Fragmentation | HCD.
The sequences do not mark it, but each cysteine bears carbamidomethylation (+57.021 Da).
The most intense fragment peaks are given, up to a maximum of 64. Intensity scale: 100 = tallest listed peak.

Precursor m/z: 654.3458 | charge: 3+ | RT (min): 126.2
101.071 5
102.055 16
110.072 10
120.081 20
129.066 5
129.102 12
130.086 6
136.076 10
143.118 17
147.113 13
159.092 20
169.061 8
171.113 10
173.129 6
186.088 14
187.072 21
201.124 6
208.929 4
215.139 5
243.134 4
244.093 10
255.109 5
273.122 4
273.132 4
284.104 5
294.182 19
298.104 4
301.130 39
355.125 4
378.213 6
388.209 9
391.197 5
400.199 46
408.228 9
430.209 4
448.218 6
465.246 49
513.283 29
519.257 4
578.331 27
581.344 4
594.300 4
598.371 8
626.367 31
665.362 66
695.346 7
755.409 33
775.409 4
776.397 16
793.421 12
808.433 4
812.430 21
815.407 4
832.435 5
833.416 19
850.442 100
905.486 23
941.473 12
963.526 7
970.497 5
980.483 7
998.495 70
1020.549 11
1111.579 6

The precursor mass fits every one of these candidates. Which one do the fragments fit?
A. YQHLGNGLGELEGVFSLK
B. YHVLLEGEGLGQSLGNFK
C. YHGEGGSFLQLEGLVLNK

B, that is, YHVLLEGEGLGQSLGNFK. Matched b and y ions per candidate: 1 for A, 19 for B and 2 for C.

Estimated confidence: high, 99%
Marked peaks: 101.071 (immonium Q), 102.055 (immonium E), 110.072 (immonium H), 120.081 (immonium F), 129.102 (y1-H2O), 130.086 (y1-NH3), 136.076 (immonium Y), 143.118 (internal GL-CO), 147.113 (y1), 169.061 (internal EG-H2O), 171.113 (internal GL), 173.129 (internal SL-CO), 186.088 (internal GQ), 187.072 (internal EG), 201.124 (internal SL), 215.139 (internal LE-CO), 243.134 (internal LE), 244.093 (internal GEG), 255.109 (internal GQS-H2O), 273.122 (internal GQS), 273.132 (a2), 294.182 (y2), 301.130 (b2), 388.209 (y7-H2O 2+), 391.197 (y3-NH3), 400.199 (b3), 408.228 (y3), 448.218 (y4-NH3), 465.246 (y4), 513.283 (b4), 578.331 (y5), 598.371 (a5), 626.367 (b5), 665.362 (y6), 755.409 (b6), 775.409 (y7-H2O), 776.397 (y7-NH3), 793.421 (y7), 812.430 (b7), 832.435 (y8-H2O), 833.416 (y8-NH3), 850.442 (y8), 941.473 (b8), 963.526 (y9), 970.497 (a9), 980.483 (b9-H2O), 998.495 (b9), 1020.549 (y10), 1111.579 (b10)